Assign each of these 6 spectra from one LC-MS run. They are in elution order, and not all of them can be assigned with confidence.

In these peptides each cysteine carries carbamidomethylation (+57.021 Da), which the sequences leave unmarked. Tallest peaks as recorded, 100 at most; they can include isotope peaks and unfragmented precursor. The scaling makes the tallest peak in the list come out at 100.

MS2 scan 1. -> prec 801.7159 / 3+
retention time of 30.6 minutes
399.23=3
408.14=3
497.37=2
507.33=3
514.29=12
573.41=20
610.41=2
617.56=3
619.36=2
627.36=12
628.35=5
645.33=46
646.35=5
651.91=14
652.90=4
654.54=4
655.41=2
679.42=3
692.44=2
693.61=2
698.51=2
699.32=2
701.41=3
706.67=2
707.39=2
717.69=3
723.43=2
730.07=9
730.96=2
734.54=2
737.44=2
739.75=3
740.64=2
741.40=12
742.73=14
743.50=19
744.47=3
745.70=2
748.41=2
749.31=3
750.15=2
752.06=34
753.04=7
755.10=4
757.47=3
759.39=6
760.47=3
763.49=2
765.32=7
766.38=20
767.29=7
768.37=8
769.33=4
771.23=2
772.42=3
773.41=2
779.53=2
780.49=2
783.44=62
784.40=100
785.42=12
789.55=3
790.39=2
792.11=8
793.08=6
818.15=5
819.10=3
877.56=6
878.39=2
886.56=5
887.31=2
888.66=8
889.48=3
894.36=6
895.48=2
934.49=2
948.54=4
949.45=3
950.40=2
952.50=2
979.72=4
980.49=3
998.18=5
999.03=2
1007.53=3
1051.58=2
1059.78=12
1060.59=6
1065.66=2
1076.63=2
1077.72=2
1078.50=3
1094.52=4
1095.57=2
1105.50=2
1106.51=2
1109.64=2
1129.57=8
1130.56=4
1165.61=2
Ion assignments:
ion	m/z
y3+	408.14
y4+	507.33
y6+	766.38
y7+	894.36
y8+	1007.53
y9+	1094.52
y18++	1059.78
b8+	768.37
b6-H2O+	514.29
y6+ isotope	767.29
y7+ isotope	895.48
y9+ isotope	1095.57
Best candidate: GGAVCSVHPDKEASLQCVVCTK isolated at M+1
Posterior probability: 99%
Not ruled out: none

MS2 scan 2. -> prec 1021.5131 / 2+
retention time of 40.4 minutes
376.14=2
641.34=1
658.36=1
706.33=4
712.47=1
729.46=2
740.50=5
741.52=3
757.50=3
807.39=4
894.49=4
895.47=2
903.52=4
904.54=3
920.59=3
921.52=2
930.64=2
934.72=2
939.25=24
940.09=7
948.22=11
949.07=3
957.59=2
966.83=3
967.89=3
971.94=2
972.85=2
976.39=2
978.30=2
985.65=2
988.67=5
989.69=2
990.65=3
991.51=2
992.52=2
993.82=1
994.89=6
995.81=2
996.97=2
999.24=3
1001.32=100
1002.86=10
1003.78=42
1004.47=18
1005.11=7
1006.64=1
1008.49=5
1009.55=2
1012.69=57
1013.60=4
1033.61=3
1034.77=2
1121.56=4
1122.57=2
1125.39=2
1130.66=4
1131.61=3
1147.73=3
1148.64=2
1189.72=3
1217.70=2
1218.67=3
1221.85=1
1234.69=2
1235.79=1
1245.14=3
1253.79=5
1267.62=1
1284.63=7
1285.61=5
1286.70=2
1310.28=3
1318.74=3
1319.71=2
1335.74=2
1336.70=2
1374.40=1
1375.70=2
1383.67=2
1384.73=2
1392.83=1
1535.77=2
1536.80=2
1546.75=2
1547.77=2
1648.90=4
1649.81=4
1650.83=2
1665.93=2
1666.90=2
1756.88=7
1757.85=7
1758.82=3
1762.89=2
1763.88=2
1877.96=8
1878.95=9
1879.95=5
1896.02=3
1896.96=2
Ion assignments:
ion	m/z
y6+	706.33
y7+	807.39
y8+	894.49
y9+	1008.49
y10+	1121.56
y11+	1284.63
y12+	1383.67
y15+	1756.88
b6+	757.50
b7+	920.59
b8+	1033.61
b9+	1147.73
b10+	1234.69
b11+	1335.74
b14+	1665.93
y16-NH3+	1896.02
b5-NH3+	641.34
b6-NH3+	740.50
b7-NH3+	903.52
b9-NH3+	1130.66
b10-NH3+	1217.70
b11-NH3+	1318.74
b13-NH3+	1535.77
b14-NH3+	1648.90
b16-NH3+	1877.96
b16-H2O++	939.25
b16++ or y16-H2O++	948.22
b6-NH3+ isotope	741.52
y8+ isotope	895.47
b7-NH3+ isotope	904.54
b7+ isotope	921.52
y9+ isotope	1009.55
b8+ isotope	1034.77
y10+ isotope	1122.57
b9-NH3+ isotope	1131.61
b9+ isotope	1148.64
b10+ isotope	1235.79
y11+ isotope	1285.61
b11-NH3+ isotope	1319.71
b11+ isotope	1336.70
y12+ isotope	1384.73
b13-NH3+ isotope	1536.80
b14-NH3+ isotope	1649.81
b14+ isotope	1666.90
y15+ isotope	1757.85
b16-NH3+ isotope	1878.95
y16-NH3+ isotope	1896.96
Best candidate: QRPIYVYLNSTGCINDK isolated at M+1
Posterior probability: 80%
Not ruled out: QRPIYVYLN(deam)STGCINDK, 20%
Deamidation and a 13C precursor both add about 1 Da.

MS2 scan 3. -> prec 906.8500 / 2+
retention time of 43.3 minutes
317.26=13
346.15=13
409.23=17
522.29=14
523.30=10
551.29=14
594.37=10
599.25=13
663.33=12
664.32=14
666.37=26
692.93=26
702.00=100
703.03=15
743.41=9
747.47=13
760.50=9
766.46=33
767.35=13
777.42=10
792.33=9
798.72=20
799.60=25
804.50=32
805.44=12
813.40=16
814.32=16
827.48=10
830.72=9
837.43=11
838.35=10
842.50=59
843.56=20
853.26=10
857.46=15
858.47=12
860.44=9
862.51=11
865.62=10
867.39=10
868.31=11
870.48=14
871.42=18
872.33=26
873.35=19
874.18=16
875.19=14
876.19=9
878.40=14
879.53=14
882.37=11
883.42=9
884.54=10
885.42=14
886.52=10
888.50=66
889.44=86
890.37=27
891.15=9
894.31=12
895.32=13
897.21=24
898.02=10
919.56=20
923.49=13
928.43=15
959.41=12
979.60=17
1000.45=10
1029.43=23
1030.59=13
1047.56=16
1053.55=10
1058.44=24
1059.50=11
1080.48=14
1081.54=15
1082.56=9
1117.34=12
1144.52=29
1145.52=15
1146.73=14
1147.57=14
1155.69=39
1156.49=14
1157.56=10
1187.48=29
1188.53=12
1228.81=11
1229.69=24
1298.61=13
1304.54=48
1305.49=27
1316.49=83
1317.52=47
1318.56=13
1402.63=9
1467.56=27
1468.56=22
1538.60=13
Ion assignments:
ion	m/z
y4+	551.29
y5+	666.37
y6+	813.40
y7+	928.43
y8+	1029.43
y9+	1144.52
y10+	1304.54
y11+	1467.56
y12+	1538.60
b3+	346.15
b7-NH3+	868.31
y8+ isotope	1030.59
y9+ isotope	1145.52
y10+ isotope	1305.49
y11+ isotope	1468.56
Best candidate: CNAYCDTDFDTFQR
Posterior probability: 90%
Not ruled out: none

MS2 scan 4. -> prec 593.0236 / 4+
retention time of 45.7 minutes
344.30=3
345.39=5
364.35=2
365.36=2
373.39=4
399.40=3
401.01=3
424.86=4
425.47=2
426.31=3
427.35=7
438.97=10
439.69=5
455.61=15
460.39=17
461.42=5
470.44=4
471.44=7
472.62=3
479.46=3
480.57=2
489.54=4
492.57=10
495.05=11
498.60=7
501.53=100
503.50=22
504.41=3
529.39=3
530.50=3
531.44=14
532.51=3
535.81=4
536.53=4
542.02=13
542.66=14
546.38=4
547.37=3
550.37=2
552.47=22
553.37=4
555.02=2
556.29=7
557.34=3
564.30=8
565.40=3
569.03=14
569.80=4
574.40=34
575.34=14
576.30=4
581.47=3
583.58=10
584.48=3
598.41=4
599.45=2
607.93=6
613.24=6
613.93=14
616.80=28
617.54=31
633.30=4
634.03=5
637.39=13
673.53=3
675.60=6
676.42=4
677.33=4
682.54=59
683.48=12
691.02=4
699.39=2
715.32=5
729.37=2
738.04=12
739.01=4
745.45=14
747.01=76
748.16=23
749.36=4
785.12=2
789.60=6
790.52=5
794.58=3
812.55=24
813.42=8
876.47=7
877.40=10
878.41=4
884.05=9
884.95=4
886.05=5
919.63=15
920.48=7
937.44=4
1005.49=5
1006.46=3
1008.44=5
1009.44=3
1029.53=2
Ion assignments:
ion	m/z
y3+	345.39
y4+	460.39
y5+	531.44
y9++	495.05
y10++	552.47
y11++	616.80
y12++	682.54
y12+++	455.61
y13++	747.01
y14++	812.55
b6+	598.41
b7+	745.45
b8+	876.47
b8++	438.97
b9+	1005.49
b9++	503.50
b10++	569.03
b15++	884.05
b16++	919.63
b17+++	637.39
y13-H2O++	738.04
y4+ isotope	461.42
y5+ isotope	532.51
b9+ isotope	1006.46
Best candidate: KPPGFAFMEMEDDRDAADAVR isolated at M+1
Posterior probability: 99%
Not ruled out: none

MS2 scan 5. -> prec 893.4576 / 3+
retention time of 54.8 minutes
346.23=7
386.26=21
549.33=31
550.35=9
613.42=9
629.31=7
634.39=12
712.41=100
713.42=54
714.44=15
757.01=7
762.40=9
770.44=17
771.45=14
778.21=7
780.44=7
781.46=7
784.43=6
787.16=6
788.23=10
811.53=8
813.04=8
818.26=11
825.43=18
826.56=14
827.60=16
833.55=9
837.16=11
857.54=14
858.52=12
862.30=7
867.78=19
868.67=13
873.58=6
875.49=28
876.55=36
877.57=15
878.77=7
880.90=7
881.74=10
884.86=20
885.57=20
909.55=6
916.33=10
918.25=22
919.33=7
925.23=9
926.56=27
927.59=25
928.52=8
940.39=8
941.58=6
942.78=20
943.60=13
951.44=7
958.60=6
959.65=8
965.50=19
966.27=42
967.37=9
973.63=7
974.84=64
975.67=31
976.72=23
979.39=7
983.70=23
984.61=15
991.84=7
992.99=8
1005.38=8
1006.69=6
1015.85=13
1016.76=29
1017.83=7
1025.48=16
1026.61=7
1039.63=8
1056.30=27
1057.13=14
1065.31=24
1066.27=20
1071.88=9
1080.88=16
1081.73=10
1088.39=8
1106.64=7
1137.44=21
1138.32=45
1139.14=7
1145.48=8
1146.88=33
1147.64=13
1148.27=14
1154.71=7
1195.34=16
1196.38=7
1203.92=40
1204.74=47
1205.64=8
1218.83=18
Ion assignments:
ion	m/z
y3+	386.26
y4+	549.33
y5+	712.41
y6+	825.43
y7+	926.56
y8+	1025.48
y9+	1154.71
b16++	876.55
b18++	983.70
b19++	1065.31
b20++	1146.88
b21++	1203.92
y7-NH3+	909.55
y4+ isotope	550.35
y8+ isotope	1026.61
Best candidate: HVLYTVPEVVEAGEEVTIYYNPR isolated at M+1
Posterior probability: 90%
Not ruled out: none

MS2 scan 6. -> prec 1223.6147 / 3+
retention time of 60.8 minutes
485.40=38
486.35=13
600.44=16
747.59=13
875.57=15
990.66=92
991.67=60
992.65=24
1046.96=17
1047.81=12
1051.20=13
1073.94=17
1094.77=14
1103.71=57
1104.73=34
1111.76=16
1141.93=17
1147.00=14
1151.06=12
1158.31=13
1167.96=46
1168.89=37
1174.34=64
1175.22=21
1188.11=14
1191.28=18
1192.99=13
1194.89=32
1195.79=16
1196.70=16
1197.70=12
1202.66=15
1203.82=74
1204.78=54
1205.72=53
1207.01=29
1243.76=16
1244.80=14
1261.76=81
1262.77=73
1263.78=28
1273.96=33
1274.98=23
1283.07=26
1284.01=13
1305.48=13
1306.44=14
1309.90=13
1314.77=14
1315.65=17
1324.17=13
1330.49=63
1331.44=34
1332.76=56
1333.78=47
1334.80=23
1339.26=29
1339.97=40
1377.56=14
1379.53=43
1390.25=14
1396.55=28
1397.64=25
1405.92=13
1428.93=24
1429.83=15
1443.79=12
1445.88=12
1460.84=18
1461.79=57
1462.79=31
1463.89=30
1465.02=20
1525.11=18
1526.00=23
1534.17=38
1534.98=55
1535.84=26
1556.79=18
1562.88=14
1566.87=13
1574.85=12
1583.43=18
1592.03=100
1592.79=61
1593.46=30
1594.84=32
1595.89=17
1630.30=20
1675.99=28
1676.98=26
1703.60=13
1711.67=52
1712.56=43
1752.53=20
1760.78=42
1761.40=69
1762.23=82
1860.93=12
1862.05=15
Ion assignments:
ion	m/z
y5+	485.40
y6+	600.44
y7+	747.59
y8+	875.57
y9+	990.66
y10+	1103.71
y12+	1261.76
y13+	1332.76
y14+	1461.79
y15+	1574.85
y27++	1428.93
y31++	1594.84
y32++	1630.30
y34+++	1174.34
b15+	1562.88
b18+	1862.05
b20++	1046.96
b23++	1203.82
b25++	1283.07
b26++	1339.26
b28++	1460.84
b29++	1534.17
b30++	1592.03
b32++	1675.99
b33++	1711.67
y12-H2O+	1243.76
y13-H2O+	1314.77
y14-H2O+	1443.79
b14-H2O+	1445.88
b21-H2O++	1094.77
y34++ or b34++	1760.78
y5+ isotope	486.35
y9+ isotope	991.67
y10+ isotope	1104.73
y12-H2O+ isotope	1244.80
y12+ isotope	1262.77
y13+ isotope	1333.78
y14+ isotope	1462.79
Best candidate: FFIAGGFAFVHPN(deam)GVADICALEAGTLDQFDPAAVK isolated at M+2
Posterior probability: 90%
Not ruled out: none

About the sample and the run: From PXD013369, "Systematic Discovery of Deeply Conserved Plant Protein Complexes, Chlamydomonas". Material from Chlamydomonas reinhardtii was analysed. Experimental condition: run type: fraction series; material: whole cells; fraction: 50. Peptides were generated by digestion with trypsin. Acquired with CID fragmentation. The fragment scans are low resolution (about ±0.5 m/z).